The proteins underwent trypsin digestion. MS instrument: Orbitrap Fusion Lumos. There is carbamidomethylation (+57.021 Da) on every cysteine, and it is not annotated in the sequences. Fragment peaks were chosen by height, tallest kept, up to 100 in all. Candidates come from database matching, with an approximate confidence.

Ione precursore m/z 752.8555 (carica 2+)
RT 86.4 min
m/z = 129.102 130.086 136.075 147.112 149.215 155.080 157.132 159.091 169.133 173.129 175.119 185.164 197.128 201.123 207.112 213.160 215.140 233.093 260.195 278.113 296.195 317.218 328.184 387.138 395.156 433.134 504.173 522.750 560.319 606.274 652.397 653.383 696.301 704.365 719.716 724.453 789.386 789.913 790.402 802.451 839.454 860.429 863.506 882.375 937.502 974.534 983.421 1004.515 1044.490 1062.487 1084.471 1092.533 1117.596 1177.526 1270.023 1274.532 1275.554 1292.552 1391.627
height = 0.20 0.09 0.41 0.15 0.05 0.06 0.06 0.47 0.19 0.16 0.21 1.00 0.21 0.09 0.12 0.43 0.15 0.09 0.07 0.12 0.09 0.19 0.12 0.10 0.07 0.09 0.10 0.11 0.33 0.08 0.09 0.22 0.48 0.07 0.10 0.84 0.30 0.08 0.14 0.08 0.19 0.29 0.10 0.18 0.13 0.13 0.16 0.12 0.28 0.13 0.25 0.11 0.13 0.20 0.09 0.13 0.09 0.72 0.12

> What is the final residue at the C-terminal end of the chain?
K, that is, lysine.

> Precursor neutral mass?
Computed: 1503.696 Da. Method: (m/z − 1.00728) × 2.

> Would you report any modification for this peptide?
Yes, it is modified: oxidation on W5.

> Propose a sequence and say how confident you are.
IVDDW(ox)ANDGWGLK [high, 90%]

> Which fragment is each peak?
129.10 = y1-H2O+, 130.09 = y1-NH3+, 147.11 = y1+, 159.09 = immonium W, 185.16 = a2+, 213.16 = b2+, 260.20 = y2+, 317.22 = y3+, 328.18 = b3+, 433.13 = DDW(ox) internal, 504.17 = DDW(ox)A internal, 522.75 = y9-H2O++, 560.32 = y5+, 789.39 = y7+, 860.43 = y8+, 1044.49 = y9-H2O+, 1062.49 = y9+, 1177.53 = y10+, 1274.53 = y11-H2O+, 1292.55 = y11+, 1391.63 = y12+

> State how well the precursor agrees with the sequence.
The theoretical value, m/z 752.8570, yields a relative error of -2.0 ppm.